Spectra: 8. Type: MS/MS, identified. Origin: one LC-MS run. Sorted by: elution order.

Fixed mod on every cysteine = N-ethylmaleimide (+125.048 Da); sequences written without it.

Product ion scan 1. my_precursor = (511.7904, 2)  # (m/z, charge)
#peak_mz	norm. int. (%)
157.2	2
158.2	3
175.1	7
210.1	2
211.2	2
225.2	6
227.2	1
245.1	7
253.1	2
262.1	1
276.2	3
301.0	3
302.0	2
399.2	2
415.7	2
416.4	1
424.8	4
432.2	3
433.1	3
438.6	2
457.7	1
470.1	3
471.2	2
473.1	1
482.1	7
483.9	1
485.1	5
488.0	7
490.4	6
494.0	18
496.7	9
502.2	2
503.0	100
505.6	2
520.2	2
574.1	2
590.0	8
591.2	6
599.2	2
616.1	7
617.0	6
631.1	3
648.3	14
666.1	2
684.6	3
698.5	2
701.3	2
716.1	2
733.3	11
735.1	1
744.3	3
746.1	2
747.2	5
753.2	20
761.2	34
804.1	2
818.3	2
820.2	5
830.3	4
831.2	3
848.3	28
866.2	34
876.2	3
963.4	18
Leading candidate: RLYSAGISR, very high
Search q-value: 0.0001
Observed mass: 1021.566 Da
Assigned peaks: 761.2 = b7+; 866.2 = y8+; 848.3 = b8+; 753.2 = y7+; 648.3 = b6+; 733.3 = a7+; 590.0 = y6+; 175.1 = y1+; 485.1 = y5-H2O+; 830.3 = b8-H2O+; 744.3 = b7-NH3+; 433.1 = b3+; 432.2 = y4+; 631.1 = b6-NH3+; 520.2 = b4+; 574.1 = b5-NH3+; 502.2 = b4-H2O+; 253.1 = b2-NH3+

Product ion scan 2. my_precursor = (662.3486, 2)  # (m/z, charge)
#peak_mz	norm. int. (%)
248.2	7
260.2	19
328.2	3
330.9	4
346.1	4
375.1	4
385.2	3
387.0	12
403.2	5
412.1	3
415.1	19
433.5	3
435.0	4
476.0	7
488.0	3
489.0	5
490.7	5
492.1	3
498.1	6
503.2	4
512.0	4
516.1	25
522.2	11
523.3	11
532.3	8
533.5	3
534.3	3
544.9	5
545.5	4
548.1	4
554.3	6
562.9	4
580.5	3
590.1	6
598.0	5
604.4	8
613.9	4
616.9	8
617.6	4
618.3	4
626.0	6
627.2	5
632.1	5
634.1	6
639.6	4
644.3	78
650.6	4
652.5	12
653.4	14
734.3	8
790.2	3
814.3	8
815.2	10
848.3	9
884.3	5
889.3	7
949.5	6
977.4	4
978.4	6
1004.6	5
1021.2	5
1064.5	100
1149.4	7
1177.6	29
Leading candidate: YRDVSLNTDIK, very high
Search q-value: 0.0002
Observed mass: 1322.683 Da
Assigned peaks: 1064.5 = b9+; 1177.6 = b10+; 516.1 = b4-H2O+; 260.2 = y2+; 653.4 = parent-H2O++; 848.3 = b7+; 734.3 = b6+; 889.3 = y8+; 590.1 = y5+; 949.5 = b8+; 1004.6 = y9+; 435.0 = b3+; 375.1 = y3+

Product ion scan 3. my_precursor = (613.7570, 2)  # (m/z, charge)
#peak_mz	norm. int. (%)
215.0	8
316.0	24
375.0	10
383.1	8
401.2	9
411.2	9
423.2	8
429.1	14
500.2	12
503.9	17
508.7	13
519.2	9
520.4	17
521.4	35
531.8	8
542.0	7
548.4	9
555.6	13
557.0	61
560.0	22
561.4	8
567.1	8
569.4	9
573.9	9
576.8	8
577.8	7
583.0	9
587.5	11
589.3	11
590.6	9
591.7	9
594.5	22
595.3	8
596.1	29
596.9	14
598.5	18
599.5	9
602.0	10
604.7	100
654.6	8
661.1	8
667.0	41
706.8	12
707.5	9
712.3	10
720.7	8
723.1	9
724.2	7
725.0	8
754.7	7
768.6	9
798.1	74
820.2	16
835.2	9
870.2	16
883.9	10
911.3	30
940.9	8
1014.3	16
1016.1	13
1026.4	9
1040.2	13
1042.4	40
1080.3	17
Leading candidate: ADEIMYECK, very high
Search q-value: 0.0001
Observed mass: 1225.499 Da
Assigned peaks: 604.7 = parent-H2O++; 798.1 = y5+; 667.0 = y4+; 911.3 = y6+; 316.0 = b3+; 560.0 = b5+; 503.9 = y3+; 1080.3 = b8+; 429.1 = b4+; 1040.2 = y7+; 375.0 = y2+; 723.1 = b6+; 542.0 = b5-H2O+

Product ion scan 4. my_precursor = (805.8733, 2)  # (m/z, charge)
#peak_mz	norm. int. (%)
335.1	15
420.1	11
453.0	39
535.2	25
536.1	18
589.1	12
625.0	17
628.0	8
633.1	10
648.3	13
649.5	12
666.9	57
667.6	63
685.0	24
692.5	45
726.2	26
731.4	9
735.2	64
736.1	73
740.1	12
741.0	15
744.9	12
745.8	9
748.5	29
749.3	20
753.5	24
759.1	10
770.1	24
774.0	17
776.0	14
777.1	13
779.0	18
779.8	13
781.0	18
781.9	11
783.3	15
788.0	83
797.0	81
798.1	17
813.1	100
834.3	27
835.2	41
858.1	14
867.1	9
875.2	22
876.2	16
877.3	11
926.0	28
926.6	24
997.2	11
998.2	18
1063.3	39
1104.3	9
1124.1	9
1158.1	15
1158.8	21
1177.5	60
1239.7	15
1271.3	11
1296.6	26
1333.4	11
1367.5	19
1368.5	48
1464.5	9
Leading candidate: NYGVNHISTGDMFR, very high
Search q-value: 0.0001
Observed mass: 1609.732 Da
Assigned peaks: 813.1 = y7+; 797.0 = parent-H2O++; 667.6 = y12++; 1177.5 = y10+; 453.0 = y3+; 1063.3 = y9+; 726.2 = y6+; 685.0 = b6+; 625.0 = y5+; 335.1 = b3+; 589.1 = y10++; 1333.4 = y12+; 1271.3 = b12-H2O+

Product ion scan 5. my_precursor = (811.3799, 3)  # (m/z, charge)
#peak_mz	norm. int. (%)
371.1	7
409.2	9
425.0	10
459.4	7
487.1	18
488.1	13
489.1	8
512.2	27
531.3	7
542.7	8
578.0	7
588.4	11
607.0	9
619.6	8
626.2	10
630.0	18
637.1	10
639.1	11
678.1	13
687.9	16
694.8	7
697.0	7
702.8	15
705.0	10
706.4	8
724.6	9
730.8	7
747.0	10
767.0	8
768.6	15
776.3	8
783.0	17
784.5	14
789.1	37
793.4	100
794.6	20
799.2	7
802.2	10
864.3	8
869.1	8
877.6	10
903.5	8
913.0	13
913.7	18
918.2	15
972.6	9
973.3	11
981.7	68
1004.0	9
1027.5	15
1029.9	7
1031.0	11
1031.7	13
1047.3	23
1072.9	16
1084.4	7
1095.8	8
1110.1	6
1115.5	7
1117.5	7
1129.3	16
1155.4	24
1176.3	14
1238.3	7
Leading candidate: AGLEVHAWYGATEEEYNSHIR, very high
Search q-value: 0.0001
Observed mass: 2431.118 Da
Assigned peaks: 981.7 = y16++; 789.1 = y6+; 512.2 = y4+; 1155.4 = b11+; 1047.3 = y8+; 913.7 = y15++; 1129.3 = b20++; 687.9 = y17+++; 1072.9 = b19++; 918.2 = y7+; 768.6 = y19+++; 1176.3 = y9+; 678.1 = b7+; 1031.7 = y17++; 639.1 = y10++; 626.2 = y5+; 425.0 = y3+; 877.6 = y14++; 607.0 = b6+; 864.3 = b8+; 619.6 = b12-H2O++; 542.7 = b10++; 1095.8 = y18++; 730.8 = y18+++; 371.1 = b4+; 1084.4 = b10+; 578.0 = b11++

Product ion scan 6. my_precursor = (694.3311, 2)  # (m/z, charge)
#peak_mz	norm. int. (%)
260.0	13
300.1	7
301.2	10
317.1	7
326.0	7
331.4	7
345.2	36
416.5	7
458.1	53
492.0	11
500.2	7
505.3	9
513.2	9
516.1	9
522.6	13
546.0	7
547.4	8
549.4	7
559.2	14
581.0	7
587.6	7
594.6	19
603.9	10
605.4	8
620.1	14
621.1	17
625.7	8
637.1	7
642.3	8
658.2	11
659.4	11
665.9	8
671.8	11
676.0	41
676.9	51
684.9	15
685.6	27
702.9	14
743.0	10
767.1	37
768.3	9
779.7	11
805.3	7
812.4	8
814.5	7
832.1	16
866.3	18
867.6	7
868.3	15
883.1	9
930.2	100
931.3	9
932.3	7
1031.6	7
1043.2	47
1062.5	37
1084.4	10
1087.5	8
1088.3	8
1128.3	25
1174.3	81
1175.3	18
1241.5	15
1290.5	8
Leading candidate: NVMIYFDQETK, very high
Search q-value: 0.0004
Observed mass: 1386.648 Da
Assigned peaks: 930.2 = y7+; 1174.3 = y9+; 458.1 = b4+; 1043.2 = y8+; 767.1 = y6+; 345.2 = b3+; 1175.3 = y9+ isotope; 866.3 = b7-NH3+; 621.1 = b5+; 1241.5 = b10+; 620.1 = y5+; 883.1 = b7+; 931.3 = y7+ isotope; 505.3 = y4+; 513.2 = y8-H2O++; 637.1 = y10++; 587.6 = y9++; 317.1 = a3+

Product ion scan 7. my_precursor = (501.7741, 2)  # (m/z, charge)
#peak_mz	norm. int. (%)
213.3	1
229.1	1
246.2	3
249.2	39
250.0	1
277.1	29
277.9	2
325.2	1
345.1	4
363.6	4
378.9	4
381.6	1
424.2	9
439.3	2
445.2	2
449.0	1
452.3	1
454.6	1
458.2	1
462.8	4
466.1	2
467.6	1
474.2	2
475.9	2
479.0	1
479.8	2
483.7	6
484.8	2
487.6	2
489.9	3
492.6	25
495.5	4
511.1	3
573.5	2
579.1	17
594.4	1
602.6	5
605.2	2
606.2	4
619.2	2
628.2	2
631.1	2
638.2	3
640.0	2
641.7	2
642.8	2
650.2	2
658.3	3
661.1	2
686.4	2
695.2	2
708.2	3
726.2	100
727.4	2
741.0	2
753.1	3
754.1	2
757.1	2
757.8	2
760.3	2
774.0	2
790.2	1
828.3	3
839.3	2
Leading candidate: YLFSFVAR, very high
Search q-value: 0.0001
Observed mass: 1001.534 Da
Assigned peaks: 726.2 = y6+; 249.2 = a2+; 277.1 = b2+; 492.6 = parent-H2O++; 579.1 = y5+; 424.2 = b3+; 345.1 = y3+; 658.3 = b5+; 828.3 = b7+; 511.1 = b4+; 246.2 = y2+

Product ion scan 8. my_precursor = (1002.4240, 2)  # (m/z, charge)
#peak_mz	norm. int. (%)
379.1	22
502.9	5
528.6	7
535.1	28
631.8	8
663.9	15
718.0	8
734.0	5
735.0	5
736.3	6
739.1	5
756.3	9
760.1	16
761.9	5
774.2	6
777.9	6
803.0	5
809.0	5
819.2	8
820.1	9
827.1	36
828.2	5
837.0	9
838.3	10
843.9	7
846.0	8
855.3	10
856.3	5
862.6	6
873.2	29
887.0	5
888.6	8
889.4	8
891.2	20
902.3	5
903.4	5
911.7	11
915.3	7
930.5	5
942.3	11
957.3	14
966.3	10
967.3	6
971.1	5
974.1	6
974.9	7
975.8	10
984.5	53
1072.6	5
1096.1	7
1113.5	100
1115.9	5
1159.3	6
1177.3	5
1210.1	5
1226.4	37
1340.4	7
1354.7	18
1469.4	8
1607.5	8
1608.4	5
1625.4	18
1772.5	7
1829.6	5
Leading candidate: ECYEQINGDYEGVFGR, very high
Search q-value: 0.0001
Observed mass: 2002.833 Da
Assigned peaks: 1113.5 = y10+; 1226.4 = y11+; 827.1 = y7+; 873.2 = b6-H2O+; 535.1 = y5+; 379.1 = y3+; 891.2 = b6+; 1354.7 = y12+; 1625.4 = b13+; 760.1 = b5-H2O+; 663.9 = y6+; 942.3 = y8+; 631.8 = b4-H2O+; 1607.5 = b13-H2O+; 1469.4 = b11+; 1772.5 = b14+; 1340.4 = b10+; 1159.3 = b9-H2O+; 777.9 = b5+; 1177.3 = b9+; 502.9 = b3-H2O+; 828.2 = y7+ isotope; 1829.6 = b15+

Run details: The digest was prepared with trypsin. Spectra from Orbitrap Fusion Lumos, fragmentation method CID. Fragment masses are of low resolution, good to about 0.5 m/z.